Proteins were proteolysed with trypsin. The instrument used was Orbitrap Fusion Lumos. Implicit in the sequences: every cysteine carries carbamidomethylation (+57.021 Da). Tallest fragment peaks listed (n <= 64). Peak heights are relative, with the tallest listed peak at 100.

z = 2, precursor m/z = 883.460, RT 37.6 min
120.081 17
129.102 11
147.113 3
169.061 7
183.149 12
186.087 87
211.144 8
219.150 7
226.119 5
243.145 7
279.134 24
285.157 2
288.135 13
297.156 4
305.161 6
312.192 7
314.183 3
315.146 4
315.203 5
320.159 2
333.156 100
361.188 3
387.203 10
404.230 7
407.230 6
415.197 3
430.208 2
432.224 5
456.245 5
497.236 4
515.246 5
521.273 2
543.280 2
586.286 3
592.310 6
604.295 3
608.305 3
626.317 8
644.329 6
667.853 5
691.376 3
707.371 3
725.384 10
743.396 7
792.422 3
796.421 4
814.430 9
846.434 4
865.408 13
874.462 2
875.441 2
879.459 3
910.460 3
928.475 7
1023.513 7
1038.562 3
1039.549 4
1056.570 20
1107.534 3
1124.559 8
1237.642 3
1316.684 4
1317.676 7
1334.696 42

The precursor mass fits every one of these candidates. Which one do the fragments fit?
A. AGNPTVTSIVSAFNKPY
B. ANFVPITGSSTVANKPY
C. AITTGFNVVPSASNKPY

B - ANFVPITGSSTVANKPY. Matched fragment ions of the b and y series: 4 for A, 15 for B and 5 for C.

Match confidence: 0.99
Identified fragments: 279.13 (y2) | 407.23 (y3) | 521.27 (y4) | 592.31 (y5) | 691.38 (y6) | 792.42 (y7) | 879.46 (y8) | 1023.51 (y10) | 1124.56 (y11) | 1237.64 (y12) | 1334.70 (y13) | 667.85 (y13^2) | 186.09 (b2) | 333.16 (b3) | 432.22 (b4) | 1107.53 (y11-17) | 1316.68 (y13-18) | 1317.68 (y13-17) | 169.06 (b2-17) | 315.15 (b3-18) | 415.20 (b4-17) | 305.16 (a3) | 404.23 (a4) | 874.46 (p-18^2) | 183.15 (int. PI-28) | 211.14 (int. PI) | 243.15 (int. NK) | 285.16 (int. VAN) | 312.19 (int. PIT) | 314.18 (int. ANK) | 361.19 (int. NFV) | 456.25 (int. PITGS) | 543.28 (int. PITGSS) | 120.08 (Imm-F)